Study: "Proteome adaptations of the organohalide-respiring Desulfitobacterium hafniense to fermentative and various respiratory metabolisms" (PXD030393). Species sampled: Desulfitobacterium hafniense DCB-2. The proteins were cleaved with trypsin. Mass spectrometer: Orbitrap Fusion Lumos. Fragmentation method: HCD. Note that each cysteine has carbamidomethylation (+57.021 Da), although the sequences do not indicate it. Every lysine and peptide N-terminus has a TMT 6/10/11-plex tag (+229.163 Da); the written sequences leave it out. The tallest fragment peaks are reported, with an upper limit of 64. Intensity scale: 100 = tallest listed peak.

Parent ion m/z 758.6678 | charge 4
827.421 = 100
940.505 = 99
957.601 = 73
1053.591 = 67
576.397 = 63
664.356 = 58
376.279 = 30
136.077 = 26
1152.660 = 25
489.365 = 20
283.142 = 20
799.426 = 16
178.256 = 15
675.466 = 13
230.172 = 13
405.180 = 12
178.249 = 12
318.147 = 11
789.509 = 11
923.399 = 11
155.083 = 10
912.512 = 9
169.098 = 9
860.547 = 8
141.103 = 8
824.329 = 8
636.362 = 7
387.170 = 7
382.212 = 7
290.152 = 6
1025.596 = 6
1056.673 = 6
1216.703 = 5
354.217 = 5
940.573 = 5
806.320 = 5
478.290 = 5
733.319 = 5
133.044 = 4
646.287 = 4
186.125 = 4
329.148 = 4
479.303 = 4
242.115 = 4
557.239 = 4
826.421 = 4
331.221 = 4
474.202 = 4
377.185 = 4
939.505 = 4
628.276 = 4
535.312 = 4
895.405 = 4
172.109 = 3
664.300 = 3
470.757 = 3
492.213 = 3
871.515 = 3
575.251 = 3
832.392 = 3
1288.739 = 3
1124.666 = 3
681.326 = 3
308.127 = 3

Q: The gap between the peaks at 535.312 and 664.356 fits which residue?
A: The spacing of 129.044 matches glutamate (E), whose residue mass is 129.043.

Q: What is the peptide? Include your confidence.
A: TFGEYLLVPGYSSTACVPANVSLK (very high, 99%)

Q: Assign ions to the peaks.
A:
m/z 827.421: b5
m/z 940.505: b6
m/z 957.601: y7
m/z 1053.591: b7
m/z 576.397: y3
m/z 664.356: b4
m/z 376.279: y1
m/z 136.077: imm. Y
m/z 1152.660: b8
m/z 489.365: y2
m/z 283.142: internal PAN
m/z 799.426: a5
m/z 675.466: y4
m/z 230.172: whole tag
m/z 405.180: internal PGYS
m/z 318.147: internal PGY
m/z 789.509: y5
m/z 155.083: internal PG
m/z 912.512: a6
m/z 169.098: internal PA
m/z 860.547: y6
m/z 141.103: internal PA-CO
m/z 636.362: a4
m/z 382.212: internal VPAN
m/z 1025.596: a7
m/z 1056.673: y8
m/z 1216.703: y9
m/z 940.573: y7-NH3
m/z 478.290: b2
m/z 133.044: imm. C(cam)
m/z 479.303: y7²⁺
m/z 331.221: b1
m/z 535.312: b3
m/z 492.213: internal PGYSS
m/z 1124.666: a8
m/z 308.127: internal GYS

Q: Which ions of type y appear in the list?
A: y1, y2, y3, y4, y5, y6, y7, y8 and y9.

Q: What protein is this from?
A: IMP dehydrogenase (Dhaf_3214, B8G1I1), residues 11 to 34.

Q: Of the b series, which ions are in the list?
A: b1, b2, b3, b4, b5, b6, b7 and b8.

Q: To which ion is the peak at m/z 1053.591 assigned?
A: Ion: b7. m/z: 1053.591. Corresponds to the first 7 residues (TFGEYLL), charge 1+.